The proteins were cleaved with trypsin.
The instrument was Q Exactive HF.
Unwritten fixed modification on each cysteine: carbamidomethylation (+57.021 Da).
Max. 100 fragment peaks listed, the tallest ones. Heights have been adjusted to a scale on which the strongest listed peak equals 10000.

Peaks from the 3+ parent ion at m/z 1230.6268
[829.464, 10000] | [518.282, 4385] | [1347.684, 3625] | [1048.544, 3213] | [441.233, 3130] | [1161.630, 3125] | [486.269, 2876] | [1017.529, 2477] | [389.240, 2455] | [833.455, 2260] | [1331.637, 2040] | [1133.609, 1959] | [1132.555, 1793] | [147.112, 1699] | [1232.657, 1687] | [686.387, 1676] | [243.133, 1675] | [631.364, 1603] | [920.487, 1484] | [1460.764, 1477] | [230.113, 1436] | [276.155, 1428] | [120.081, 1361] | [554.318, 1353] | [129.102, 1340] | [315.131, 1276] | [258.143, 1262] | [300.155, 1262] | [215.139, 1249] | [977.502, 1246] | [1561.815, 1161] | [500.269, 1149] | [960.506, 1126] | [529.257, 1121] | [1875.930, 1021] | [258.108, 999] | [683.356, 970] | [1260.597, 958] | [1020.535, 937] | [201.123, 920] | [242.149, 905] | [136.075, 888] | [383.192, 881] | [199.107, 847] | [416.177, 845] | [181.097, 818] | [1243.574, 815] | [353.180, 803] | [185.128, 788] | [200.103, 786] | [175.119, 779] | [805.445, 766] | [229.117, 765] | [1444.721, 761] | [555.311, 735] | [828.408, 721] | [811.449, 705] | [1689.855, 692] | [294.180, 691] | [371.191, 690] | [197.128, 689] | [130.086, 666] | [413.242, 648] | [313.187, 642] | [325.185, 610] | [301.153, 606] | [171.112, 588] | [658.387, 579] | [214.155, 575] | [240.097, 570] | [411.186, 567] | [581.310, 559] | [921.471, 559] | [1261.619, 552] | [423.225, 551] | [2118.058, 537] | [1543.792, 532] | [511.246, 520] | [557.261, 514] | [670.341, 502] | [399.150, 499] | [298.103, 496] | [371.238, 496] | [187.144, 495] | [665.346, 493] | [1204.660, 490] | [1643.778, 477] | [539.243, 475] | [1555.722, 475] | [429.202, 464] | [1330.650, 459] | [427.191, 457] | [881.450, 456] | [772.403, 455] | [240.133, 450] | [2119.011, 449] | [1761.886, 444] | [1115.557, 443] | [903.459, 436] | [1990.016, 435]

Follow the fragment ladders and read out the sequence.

The precursor at m/z 1230.6268 with charge 3+ has a neutral mass of 3688.859 Da.

y ladder from the C-terminus, baseline water + proton = 19.018:
y1 147.112: +128.094 = K
y2 276.155: +129.043 = E
y3 389.240: +113.085 = L/I
y4 518.282: +129.042 = E
y5 631.364: +113.082 = L/I
y7 829.464: +198.100 = a gap that may be P + T (this step gives no order)
y8 960.506: +131.042 = M
y9 1017.529: +57.023 = G
y10 1132.555: +115.026 = D
y11 1260.597: +128.042 = Q
y12 1331.637: +71.040 = A
y13 1444.721: +113.084 = L/I
Delta (MH+ - last y): 2245.14 = a stretch that the mass alone does not identify

b series, read from the N-terminus, beginning at a proton (1.007):
b? 371.238: +370.231 = a stretch that the mass alone does not identify
b? 486.269: +115.031 = D
b? 686.387: +200.118 = a gap that may be L/I + S, or T + V (this step gives no order)
b? 833.455: +147.068 = F
b? 920.487: +87.032 = S
b? 977.502: +57.015 = G
b? 1048.544: +71.042 = A
b? 1161.630: +113.086 = L/I
b? 1232.657: +71.027 = A
b? 1347.684: +115.027 = D
b? 1460.764: +113.080 = L/I
b? 1561.815: +101.051 = T
b? 1689.855: +128.040 = Q
b? 1875.930: +186.075 = a gap that may be W, or A + D, or E + G (this step gives no order)
b? 2118.058: +242.128 = a gap that may be E + L/I, or K + N (this step gives no order)

Across the two ladders, b 2118.058 to the complement of y 1444.721: 128.09 = Q

So far the sequence reads [370.231 Da]D[200.118 Da]FSGALADLTQ[186.075 Da][242.128 Da]QLAQDGM[198.100 Da]LELEK, with masses in place of the unread parts. I and L are not distinguished.

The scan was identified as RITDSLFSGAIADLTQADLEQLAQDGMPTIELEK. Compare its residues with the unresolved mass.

370.231: RIT, 370.233 by calculation
200.118: SL, 200.116 by calculation
186.075: AD, 186.064 by calculation
242.128: LE, 242.127 by calculation
198.100: PT, 198.100 by calculation
Calculated mass 3688.851 Da; observed 3688.859 Da.

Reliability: 0.99
Peak labels: 829.46 (y7), 518.28 (y4), 1347.68 (b13), 1048.54 (b10), 441.23 (internal-PTIE), 1161.63 (b11), 486.27 (b4), 1017.53 (y9), 389.24 (y3), 833.46 (b7), 1331.64 (y12), 1132.56 (y10), 147.11 (y1), 1232.66 (b12), 686.39 (b6), 243.13 (internal-LE), 631.36 (y5), 920.49 (b8), 1460.76 (b14), 230.11 (internal-TQ), 276.16 (y2), 120.08 (immonium F), 554.32 (internal-PTIEL), 129.10 (y1-H2O), 315.13 (internal-QAD), 258.14 (y2-H2O), 300.16 (internal-IAD), 215.14 (internal-IT), 977.50 (b9), 1561.82 (b15), 500.27 (y4-H2O), 960.51 (y8), 1875.93 (b18), 258.11 (internal-EQ), 683.36 (internal-PTIELE), 1260.60 (y11), 201.12 (internal-SL), 242.15 (internal-QL), 199.11 (internal-PT), 416.18 (internal-TQAD), 181.10 (internal-PT-H2O), 1243.57 (y11-NH3), 353.18 (internal-LEQ-H2O), 185.13 (internal-AI), 200.10 (internal-QA), 229.12 (internal-DL), 1444.72 (y13), 811.45 (y7-H2O), 1689.86 (b16), 371.19 (internal-LEQ), 197.13 (internal-IT-H2O), 130.09 (y1-NH3), 313.19 (internal-QLA), 301.15 (internal-TQA), 171.11 (internal-PT-CO), 658.39 (a6), 214.16 (internal-QL-CO), 240.10 (internal-EQ-H2O), 581.31 (b11++), 2118.06 (b20), 1543.79 (b15-H2O), 371.24 (b3), 187.14 (internal-IT-CO), 665.35 (b13-H2O++), 1204.66 (a12), 1330.65 (b13-NH3), 772.40 (b15-H2O++), 1115.56 (y20++), 903.46 (b8-NH3)